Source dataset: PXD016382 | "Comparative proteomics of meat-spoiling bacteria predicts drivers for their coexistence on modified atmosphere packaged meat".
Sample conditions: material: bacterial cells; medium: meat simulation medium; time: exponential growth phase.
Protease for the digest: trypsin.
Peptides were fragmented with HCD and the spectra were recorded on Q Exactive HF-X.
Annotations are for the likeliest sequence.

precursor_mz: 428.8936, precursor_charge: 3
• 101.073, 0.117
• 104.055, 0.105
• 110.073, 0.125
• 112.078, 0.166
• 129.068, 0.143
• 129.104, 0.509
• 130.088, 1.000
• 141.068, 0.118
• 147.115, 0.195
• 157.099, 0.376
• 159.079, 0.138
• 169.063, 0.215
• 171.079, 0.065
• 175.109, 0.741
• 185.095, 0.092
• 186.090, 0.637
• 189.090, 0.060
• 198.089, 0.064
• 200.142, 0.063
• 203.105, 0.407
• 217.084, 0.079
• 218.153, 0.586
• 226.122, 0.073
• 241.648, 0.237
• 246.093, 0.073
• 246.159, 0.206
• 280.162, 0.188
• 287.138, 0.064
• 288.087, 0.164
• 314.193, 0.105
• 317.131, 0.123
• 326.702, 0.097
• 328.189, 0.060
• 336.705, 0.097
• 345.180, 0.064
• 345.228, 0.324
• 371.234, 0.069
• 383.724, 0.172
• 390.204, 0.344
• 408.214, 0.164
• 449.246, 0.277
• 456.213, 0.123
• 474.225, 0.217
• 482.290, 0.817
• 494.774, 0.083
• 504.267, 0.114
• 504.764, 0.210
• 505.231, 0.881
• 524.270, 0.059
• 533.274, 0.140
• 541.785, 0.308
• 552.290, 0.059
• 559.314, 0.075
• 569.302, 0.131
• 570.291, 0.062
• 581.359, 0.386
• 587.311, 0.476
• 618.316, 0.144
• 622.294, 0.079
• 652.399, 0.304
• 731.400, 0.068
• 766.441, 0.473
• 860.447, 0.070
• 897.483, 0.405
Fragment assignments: 246.159 (y_2 +AR); 345.228 (y_3 +V); 482.290 (y_4 +H); 241.648 (y_4(2+)); 581.359 (y_5 +V); 652.399 (y_6 +A); 326.702 (y_6(2+)); 766.441 (y_7 +N); 383.724 (y_7(2+)); 897.483 (y_8 +M); 449.246 (y_8(2+)); 541.785 (y_10(2+) +GQ); 203.105 (b_2 +TT); 504.764 (y_9-NH3(2+)); 533.274 (y_10-NH3(2+)); 185.095 (b_2-H2O); 175.109 (a_2); 287.138 (int. TGQ); 317.131 (int. GQM); 101.073 (immonium Q); 104.055 (immonium M); 110.073 (immonium H)
Candidate sequences: {"TTGQMNAVHVAR": "99%"}
Modified residues: none
Formula: C52H89N19O17S
Theoretical neutral mass: 1283.6405 Da
Mass error: +14.4 ppm
Intensity explained: 42%
Cleavages seen: 8 of 11
Neutral mass: 1283.659 Da